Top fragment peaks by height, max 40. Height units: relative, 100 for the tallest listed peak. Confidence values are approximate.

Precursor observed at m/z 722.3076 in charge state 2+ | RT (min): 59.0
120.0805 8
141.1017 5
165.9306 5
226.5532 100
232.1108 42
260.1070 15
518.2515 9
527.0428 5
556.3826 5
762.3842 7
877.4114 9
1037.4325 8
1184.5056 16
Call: C(+57.02)VFC(+57.02)DMINQEK
Reliability: very strong
Formula: C59H94N16O20S3; Error: +1.0 ppm; Explained intensity: 49%; Cleavages seen: 5 of 10; From protein: Galactose-1-phosphate uridylyltransferase (SAMN02745226_01525, A0A1M7T4S4); Residues: 195-205; Observed mass: 1442.601 Da; Residues the ladder does not order: C1-V2, M6-I7, N8-K11
Assigned peaks:
120.0805,immonium F
232.1108,a2
260.1070,b2
518.2515,y4
762.3842,y6
877.4114,y7
1037.4325,y8
1184.5056,y9

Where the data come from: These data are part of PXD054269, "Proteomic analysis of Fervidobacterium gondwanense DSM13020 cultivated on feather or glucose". The sample originates from Fervidobacterium gondwanense DSM 13020. The sample was digested using trypsin. MS used: Orbitrap Exploris 480.